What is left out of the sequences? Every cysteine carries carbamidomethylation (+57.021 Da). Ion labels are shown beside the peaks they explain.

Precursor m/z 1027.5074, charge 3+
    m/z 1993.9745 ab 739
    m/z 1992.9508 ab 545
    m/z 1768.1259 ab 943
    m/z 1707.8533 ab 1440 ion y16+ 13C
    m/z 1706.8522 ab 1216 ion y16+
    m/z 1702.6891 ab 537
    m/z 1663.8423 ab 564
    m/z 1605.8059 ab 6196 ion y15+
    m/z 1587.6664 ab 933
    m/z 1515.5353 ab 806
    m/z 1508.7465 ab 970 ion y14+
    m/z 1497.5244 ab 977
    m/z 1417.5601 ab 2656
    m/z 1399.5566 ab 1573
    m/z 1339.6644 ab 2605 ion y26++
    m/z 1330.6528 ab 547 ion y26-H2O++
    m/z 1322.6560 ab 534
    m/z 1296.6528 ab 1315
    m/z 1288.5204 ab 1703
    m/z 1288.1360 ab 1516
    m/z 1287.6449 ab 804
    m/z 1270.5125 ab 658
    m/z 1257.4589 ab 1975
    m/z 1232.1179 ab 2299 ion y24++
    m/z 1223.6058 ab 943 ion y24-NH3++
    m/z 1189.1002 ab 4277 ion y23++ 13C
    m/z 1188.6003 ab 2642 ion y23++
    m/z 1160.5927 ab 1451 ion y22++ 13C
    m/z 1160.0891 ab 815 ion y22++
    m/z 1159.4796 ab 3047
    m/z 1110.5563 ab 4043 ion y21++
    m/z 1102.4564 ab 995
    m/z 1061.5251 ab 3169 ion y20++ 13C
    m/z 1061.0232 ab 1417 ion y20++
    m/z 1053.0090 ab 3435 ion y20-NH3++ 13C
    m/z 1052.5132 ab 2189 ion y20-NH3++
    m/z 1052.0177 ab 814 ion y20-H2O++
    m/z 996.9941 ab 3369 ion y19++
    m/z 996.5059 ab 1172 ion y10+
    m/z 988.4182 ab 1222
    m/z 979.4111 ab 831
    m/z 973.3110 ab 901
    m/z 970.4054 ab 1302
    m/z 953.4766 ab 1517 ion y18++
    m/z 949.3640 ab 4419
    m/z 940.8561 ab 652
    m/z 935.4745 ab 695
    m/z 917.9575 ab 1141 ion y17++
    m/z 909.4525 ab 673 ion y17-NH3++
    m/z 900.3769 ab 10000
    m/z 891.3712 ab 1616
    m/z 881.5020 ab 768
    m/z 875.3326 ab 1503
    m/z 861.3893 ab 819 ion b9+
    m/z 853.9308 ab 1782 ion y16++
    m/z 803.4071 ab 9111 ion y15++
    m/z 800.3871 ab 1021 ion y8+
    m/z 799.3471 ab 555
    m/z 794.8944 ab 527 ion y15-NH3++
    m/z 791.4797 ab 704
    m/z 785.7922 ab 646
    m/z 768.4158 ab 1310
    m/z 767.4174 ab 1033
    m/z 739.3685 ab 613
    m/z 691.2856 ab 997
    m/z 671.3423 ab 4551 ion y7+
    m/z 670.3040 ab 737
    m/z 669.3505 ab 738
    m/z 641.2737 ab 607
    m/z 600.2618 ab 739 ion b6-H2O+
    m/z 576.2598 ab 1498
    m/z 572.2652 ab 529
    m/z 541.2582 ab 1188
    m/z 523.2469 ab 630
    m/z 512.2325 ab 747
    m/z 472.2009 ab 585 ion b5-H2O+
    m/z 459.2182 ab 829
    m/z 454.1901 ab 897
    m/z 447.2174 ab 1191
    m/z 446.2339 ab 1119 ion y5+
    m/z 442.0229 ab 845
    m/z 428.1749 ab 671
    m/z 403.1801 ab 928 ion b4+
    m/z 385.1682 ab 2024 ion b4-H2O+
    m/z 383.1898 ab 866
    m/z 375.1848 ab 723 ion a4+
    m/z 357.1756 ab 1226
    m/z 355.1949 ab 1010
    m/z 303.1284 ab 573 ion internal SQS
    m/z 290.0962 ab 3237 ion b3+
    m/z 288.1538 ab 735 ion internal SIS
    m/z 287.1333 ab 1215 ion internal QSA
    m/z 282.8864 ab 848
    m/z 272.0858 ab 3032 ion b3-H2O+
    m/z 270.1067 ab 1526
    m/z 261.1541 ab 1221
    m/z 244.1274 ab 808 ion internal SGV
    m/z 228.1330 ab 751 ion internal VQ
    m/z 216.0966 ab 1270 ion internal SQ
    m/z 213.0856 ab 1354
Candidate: SDSISQSGVVQSAQTPPMQRPVEPQGGQGK
Match probability: 98%
Formula: C127H210N40O47S
Calculated monoisotopic mass: 3079.4993 Da
Precursor error: +0.4 ppm
Matched intensity: 54%
Bonds covered: 17 of 29
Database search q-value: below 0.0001
From protein: non-specific serine/threonine protein kinase (MINK1, A0A671XY21)
Protein positions: 523-552
Species: Sparus aurata

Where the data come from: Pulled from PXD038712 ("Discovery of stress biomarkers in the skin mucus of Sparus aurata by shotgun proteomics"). Material from Sparus aurata was analysed. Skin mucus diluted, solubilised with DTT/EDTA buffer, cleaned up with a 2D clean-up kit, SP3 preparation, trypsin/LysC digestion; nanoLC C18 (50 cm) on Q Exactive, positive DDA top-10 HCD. Sample conditions: material: skin mucus; treatment: hypoxia. Peptides were produced with trypsin as the protease. Measurements were performed with Q Exactive as the instrument.